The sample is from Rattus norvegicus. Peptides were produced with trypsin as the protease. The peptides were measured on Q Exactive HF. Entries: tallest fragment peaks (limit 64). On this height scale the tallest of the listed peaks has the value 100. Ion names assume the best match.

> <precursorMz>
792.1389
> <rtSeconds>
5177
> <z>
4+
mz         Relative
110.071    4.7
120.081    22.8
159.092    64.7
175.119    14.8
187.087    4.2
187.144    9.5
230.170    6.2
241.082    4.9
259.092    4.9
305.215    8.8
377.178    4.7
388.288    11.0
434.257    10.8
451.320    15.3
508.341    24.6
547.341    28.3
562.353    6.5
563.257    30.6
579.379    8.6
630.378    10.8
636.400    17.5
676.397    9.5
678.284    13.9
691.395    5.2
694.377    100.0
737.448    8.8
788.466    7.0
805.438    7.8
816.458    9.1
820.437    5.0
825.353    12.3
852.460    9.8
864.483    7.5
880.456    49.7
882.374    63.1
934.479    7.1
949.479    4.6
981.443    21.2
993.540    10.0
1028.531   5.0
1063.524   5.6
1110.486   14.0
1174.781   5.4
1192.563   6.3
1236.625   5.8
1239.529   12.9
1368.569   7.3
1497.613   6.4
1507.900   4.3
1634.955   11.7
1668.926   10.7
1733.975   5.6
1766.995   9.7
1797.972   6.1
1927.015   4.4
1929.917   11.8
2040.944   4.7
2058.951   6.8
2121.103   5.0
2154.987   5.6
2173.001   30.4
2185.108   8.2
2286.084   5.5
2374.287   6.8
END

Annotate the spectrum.
694.377 b3 | 159.092 W immonium | 882.374 y7 | 880.456 b4 | 563.257 y4 | 2173.001 y15 | 547.341 b2 | 120.081 F immonium | 981.443 y8 | 175.119 y1 | 1110.486 y9 | 678.284 y5 | 1239.529 y10 | 825.353 y6 | 1929.917 y13 | 434.257 b1 | 630.378 b3-CH4SO | 1668.926 b8 | 993.540 b5 | 852.460 a4 | 676.397 internal-NEK(+304.21) | 816.458 b4-CH4SO | 305.215 intact tag | 2185.108 b12 | 805.438 internal-NEK(+304.21)E | 1368.569 y11 | 2058.951 y14 | 562.353 internal-EK(+304.21) | 1497.613 y12 | 1797.972 b9 | 1236.625 b7 | 1733.975 b9-CH4SO | 2154.987 y15-H2O | 2286.084 y16 | 691.395 internal-EK(+304.21)E | 1028.531 b11^2+ | 2121.103 b12-CH4SO | 820.437 internal-EK(+304.21)EE | 259.092 internal-EE | 241.082 internal-EE-H2O | 377.178 y3 | 2040.944 y14-H2O | 1927.015 b10

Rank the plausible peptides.
(+304.21)-ELM(+15.99)WLNEK(+304.21)EEEEVGFDWSDR
Match probability: 0.99